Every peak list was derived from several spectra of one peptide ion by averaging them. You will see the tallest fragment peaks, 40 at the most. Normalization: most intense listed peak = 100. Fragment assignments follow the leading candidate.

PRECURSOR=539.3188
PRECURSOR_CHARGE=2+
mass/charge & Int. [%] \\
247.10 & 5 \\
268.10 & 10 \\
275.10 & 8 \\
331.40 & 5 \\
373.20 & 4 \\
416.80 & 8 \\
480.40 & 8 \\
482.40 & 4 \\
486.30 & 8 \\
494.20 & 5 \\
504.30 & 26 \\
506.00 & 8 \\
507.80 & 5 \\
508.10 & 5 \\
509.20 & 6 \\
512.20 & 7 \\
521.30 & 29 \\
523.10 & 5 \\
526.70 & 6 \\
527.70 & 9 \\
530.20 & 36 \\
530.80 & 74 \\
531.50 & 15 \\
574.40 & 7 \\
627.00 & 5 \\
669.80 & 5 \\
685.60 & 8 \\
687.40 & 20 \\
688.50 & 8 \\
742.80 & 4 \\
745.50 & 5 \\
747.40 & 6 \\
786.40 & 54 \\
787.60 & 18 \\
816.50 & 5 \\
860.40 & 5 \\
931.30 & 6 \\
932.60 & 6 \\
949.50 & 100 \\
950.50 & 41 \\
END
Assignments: 574.40 [y5] | 687.40 [y6] | 786.40 [y7] | 949.50 [y8] | 504.30 [b4] | 747.40 [b6] | 860.40 [b7] | 275.10 [b2-NH3] | 373.20 [b3-H2O] | 486.30 [b4-H2O] | 530.20 [precursor-H2O++] | 688.50 [y6 isotope] | 787.60 [y7 isotope] | 950.50 [y8 isotope]
Best candidate: KYVINEIAK
Estimated probability: 99%
Modified residues: none; Share of listed intensity explained: 57%; Bonds covered: 6 of 8; Protein: Signal recognition particle sec65 subunit (sec65, O94407); Taxon: Schizosaccharomyces pombe; Order not fixed by the main ion series: N5-E6, A8-K9

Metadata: Source species: Schizosaccharomyces pombe. The technique used to fragment the peptides was CID. The fragment scans are low resolution (about ±0.5 m/z).